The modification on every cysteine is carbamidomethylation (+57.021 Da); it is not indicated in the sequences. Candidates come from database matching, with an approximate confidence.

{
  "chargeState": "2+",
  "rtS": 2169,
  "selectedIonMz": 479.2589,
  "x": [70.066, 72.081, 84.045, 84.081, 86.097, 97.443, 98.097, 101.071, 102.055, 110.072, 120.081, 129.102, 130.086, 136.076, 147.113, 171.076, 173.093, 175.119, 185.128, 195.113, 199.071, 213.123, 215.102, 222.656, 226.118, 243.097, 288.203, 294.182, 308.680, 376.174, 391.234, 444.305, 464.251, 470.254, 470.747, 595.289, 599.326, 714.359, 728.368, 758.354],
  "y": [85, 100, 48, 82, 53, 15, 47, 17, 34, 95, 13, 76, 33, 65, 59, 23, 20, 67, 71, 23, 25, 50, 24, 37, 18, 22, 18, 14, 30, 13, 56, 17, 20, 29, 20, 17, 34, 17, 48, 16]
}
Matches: {"(+26)-VSEGDRLR": "fairly confident, 85%", "another sequence or form": "doubtful, 15%"}
Modifications: an acetaldehyde adduct on the N-terminus; Explained intensity: 44%; Bonds covered: 5 of 7; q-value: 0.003; Precursor neutral mass: 956.503 Da
Explained peaks:
72.08 → imm(V)
84.05 → imm(E-H2O)
86.10 → imm(L/I)
98.10 → a1
102.06 → imm(E)
175.12 → y1
185.13 → a2
195.11 → b2-H2O
213.12 → b2
288.20 → y2
308.68 → y5^2+
444.31 → y3
470.25 → prec-H2O^2+
470.75 → prec-NH3^2+
599.33 → y5-NH3
728.37 → y6-NH3

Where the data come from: Origin (species): Mus musculus. Recorded for this sample: material: whole brain lysate immunoprecipitate; treatment: anti-Gαo IP, GTPγS; dose: 100 µM nucleotide; extract: gel plug in-gel tryptic digest. Protein digestion was performed with trypsin. These are HCD spectra acquired on Q Exactive Plus.